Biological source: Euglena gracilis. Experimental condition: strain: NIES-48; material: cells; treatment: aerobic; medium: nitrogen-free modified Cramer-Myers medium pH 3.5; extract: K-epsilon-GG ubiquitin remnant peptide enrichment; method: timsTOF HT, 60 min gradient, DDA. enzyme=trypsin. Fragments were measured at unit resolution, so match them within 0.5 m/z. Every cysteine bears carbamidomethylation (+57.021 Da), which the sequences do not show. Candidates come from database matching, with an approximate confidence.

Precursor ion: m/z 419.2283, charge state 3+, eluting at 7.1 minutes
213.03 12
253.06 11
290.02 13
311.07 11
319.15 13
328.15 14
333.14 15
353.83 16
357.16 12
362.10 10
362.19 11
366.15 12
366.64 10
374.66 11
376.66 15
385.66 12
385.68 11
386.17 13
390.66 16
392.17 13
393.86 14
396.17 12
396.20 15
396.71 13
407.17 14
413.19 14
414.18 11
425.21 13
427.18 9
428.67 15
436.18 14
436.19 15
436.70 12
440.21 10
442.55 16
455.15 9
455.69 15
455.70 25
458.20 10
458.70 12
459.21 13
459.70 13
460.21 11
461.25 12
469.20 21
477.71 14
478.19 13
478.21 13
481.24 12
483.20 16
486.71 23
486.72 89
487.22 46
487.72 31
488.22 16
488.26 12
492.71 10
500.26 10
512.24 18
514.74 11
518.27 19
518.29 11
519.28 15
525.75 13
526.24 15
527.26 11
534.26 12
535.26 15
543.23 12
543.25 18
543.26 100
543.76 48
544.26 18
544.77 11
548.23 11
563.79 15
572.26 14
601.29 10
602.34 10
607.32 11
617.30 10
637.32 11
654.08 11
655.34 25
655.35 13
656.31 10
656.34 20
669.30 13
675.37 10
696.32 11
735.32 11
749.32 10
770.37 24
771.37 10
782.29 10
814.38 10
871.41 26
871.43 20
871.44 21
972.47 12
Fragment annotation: 385.66 is y5^2, 436.19 is y6^2, 486.72 is y7^2, 500.26 is y3-18, 518.27 is y3, 543.26 is y8^2, 601.29 is b6, 637.32 is y4-18, 655.34 is y4, 770.37 is y5, 771.37 is y5 M+1, 871.41 is y6, 972.47 is y7
Peptide candidates: {"GLLTTDHTK(+114.04)R": "99%"}
Calculated monoisotopic mass: 1254.6680 Da
Bonds covered: 6 of 9
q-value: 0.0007
Neutral mass: 1254.663 Da
Residues whose order the peaks leave open: G1-L2, T8-R10